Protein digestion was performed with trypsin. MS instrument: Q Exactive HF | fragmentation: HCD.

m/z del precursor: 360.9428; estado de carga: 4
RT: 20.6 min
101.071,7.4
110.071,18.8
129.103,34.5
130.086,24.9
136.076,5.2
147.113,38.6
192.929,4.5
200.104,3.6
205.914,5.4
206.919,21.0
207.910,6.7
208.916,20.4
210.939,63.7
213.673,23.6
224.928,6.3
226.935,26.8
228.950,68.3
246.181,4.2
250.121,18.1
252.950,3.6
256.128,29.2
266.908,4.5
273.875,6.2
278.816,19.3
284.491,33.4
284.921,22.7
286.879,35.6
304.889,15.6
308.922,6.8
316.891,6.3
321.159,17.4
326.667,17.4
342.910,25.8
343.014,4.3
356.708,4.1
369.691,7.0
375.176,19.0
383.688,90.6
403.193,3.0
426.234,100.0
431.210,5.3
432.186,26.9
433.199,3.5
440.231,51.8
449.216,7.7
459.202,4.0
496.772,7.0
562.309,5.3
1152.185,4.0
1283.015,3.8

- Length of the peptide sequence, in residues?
  A total of 12 residues.

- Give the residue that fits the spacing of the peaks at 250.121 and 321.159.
  The spacing comes out at 71.038. That corresponds to alanine (A), residue mass 71.037.

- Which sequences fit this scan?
    RSDRHNLLQACK: 99%

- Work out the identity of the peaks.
  y1 +K (147.113) | y2 +C (250.121) | y3 +A (321.159) | y4 +Q (449.216) | b5^2 (326.667) | b6^2 +N (383.688) | b6^3 (256.128) | b7^2 +L (440.231) | b8^2 +L (496.772) | y1-H2O (129.103) | y1-NH3 (130.086) | y4-H2O (431.210) | y4-NH3 (432.186) | b6-NH3^2 (375.176) | imm(Q) (101.071) | imm(H) (110.071)

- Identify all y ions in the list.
  y1, y2, y3 and y4.

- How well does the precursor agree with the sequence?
  We calculate m/z 360.9427, so the error is +0.4 ppm.

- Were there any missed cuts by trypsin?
  The missed-cleavage count is 2, with no cut after R1 and R4.

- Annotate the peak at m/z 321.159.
  The peak at m/z 321.159 is assigned to y3, which represents the last 3 residues (ACK), charge 1+.